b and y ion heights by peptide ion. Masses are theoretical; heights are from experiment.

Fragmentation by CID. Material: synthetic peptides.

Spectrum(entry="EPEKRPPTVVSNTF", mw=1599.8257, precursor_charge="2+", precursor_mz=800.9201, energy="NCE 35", mz_values=[267.134, 381.177, 468.209, 468.251, 484.240, 559.304, 567.277, 567.319, 610.835, 623.351, 640.341, 667.857, 687.872, 718.381, 736.399, 737.394, 767.393, 961.499, 1034.563, 1117.600, 1133.631, 1245.695, 1334.706, 1374.738], intensity_values=[76, 8, 57, 57, 17, 58, 67, 67, 32, 499, 167, 43, 125, 356, 1000, 302, 75, 395, 50, 150, 102, 68, 18, 18], assignment=["y2", "y3", "y4", "b8^2+", "b4", "y10^2+", "y5", "b10^2+", "b11^2+", "y11^2+", "b5", "b12^2+", "y12^2+", "b13^2+", "y13^2+", "b6", "y7", "y9", "b9", "y10", "b10", "y11", "b12", "y12"])

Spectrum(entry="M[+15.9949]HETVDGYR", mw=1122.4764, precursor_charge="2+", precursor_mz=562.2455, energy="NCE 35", mz_values=[175.119, 255.619, 258.100, 285.102, 305.153, 338.182, 365.147, 393.658, 395.204, 414.144, 475.190, 488.728, 510.231, 515.192, 609.299, 614.260, 710.347, 729.287, 786.309, 839.389, 949.372, 976.448], intensity_values=[33, 2, 7, 349, 5, 36, 1, 4, 668, 283, 40, 192, 240, 88, 213, 76, 746, 406, 29, 1000, 56, 70], assignment=["y1", "y4^2+", "b4^2+", "b2", "y5^2+", "y2", "b6^2+", "b7^2+", "y3", "b3", "b8^2+", "y8^2+", "y4", "b4", "y5", "b5", "y6", "b6", "b7", "y7", "b8", "y8"])

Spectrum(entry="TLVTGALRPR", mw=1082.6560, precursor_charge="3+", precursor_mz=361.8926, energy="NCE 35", mz_values=[136.589, 175.119, 214.640, 215.139, 271.182, 272.172, 314.207, 406.753, 415.255, 428.273, 435.269, 455.279, 472.277, 491.811, 541.357, 543.314, 612.394, 656.398, 669.415, 812.499], intensity_values=[4, 9, 14, 1000, 3, 7, 114, 1, 16, 3, 924, 5, 3, 183, 1, 2, 1, 1, 1, 1], assignment=["y2^2+", "y1", "y3^2+", "b2", "y4^2+", "y2", "b3", "b8^2+", "b4", "y3", "y8^2+", "b9^2+", "b5", "y9^2+", "y4", "b6", "y5", "b7", "y6", "b8"])

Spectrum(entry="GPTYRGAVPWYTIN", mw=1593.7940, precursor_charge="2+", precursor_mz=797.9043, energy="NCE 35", mz_values=[246.145, 256.129, 347.193, 352.180, 419.193, 450.240, 510.256, 543.280, 575.294, 624.812, 632.315, 670.343, 675.336, 696.335, 703.352, 731.878, 769.394, 802.421, 892.456, 899.473, 963.493, 1020.515, 1085.553, 1176.616, 1248.616, 1339.679, 1349.664, 1440.727, 1462.748], intensity_values=[9, 12, 32, 1, 27, 3, 67, 12, 84, 121, 22, 16, 423, 23, 254, 1000, 60, 814, 66, 34, 5, 18, 170, 11, 224, 7, 54, 3, 2], assignment=["y2", "b3", "y3", "b7^2+", "b4", "b9^2+", "y4", "b10^2+", "b5", "b11^2+", "b6", "y11^2+", "b12^2+", "y5", "b7", "b13^2+", "y13^2+", "b8", "y7", "b9", "y8", "y9", "b10", "y10", "b11", "y11", "b12", "y12", "b13"])

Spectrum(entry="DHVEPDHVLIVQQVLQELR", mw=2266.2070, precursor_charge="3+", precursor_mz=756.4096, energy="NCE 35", mz_values=[241.106, 253.093, 273.156, 288.203, 347.146, 352.162, 379.232, 415.675, 417.246, 443.261, 465.209, 481.204, 507.291, 521.751, 545.304, 556.825, 578.257, 578.293, 627.828, 658.388, 669.909, 691.857, 693.284, 755.886, 757.457, 787.972, 805.420, 830.343, 861.962, 885.515, 894.012, 925.992, 929.411, 958.534, 990.513, 1008.068, 1013.574, 1042.495, 1047.055, 1112.642, 1155.579, 1225.726, 1254.648, 1338.810, 1382.706], intensity_values=[6, 114, 4, 136, 17, 105, 36, 168, 237, 77, 235, 128, 111, 539, 609, 127, 609, 609, 389, 720, 95, 426, 149, 7, 2, 33, 472, 107, 1000, 557, 169, 703, 85, 89, 291, 562, 559, 99, 967, 303, 176, 120, 175, 78, 84], assignment=["b4^2+", "b2", "y4^2+", "y2", "b6^2+", "b3", "y6^2+", "b7^2+", "y3", "y7^2+", "b8^2+", "b4", "y8^2+", "b9^2+", "y4", "y9^2+", "b5", "b10^2+", "b11^2+", "y5", "y11^2+", "b12^2+", "b6", "b13^2+", "y6", "y13^2+", "b14^2+", "b7", "b15^2+", "y7", "y15^2+", "b16^2+", "b8", "y16^2+", "b17^2+", "y17^2+", "y8", "b9", "b18^2+", "y9", "b10", "y10", "b11", "y11", "b12"])

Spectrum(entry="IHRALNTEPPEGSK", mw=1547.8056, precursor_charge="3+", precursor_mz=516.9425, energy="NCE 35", mz_values=[147.113, 204.129, 234.145, 251.150, 259.134, 291.166, 296.190, 307.661, 353.211, 372.182, 407.251, 420.209, 422.706, 468.257, 478.288, 479.727, 516.783, 517.262, 536.269, 565.309, 571.788, 591.373, 614.314, 629.831, 649.839, 658.341, 701.857, 705.415, 718.368, 743.357, 806.463, 844.405, 935.506, 958.448, 1032.558, 1071.532], intensity_values=[2, 3, 26, 54, 12, 101, 31, 232, 101, 9, 10, 24, 28, 1000, 46, 182, 3, 3, 3, 9, 4, 42, 860, 80, 162, 13, 34, 56, 85, 41, 15, 34, 95, 11, 1, 1], assignment=["y1", "b3^2+", "y2", "b2", "y5^2+", "y3", "b5^2+", "y6^2+", "b6^2+", "y7^2+", "b3", "y4", "y8^2+", "b8^2+", "b4", "y9^2+", "b9^2+", "y5", "y10^2+", "b10^2+", "y11^2+", "b5", "y6", "b11^2+", "y12^2+", "b12^2+", "b13^2+", "b6", "y13^2+", "y7", "b7", "y8", "b8", "y9", "b9", "y10"])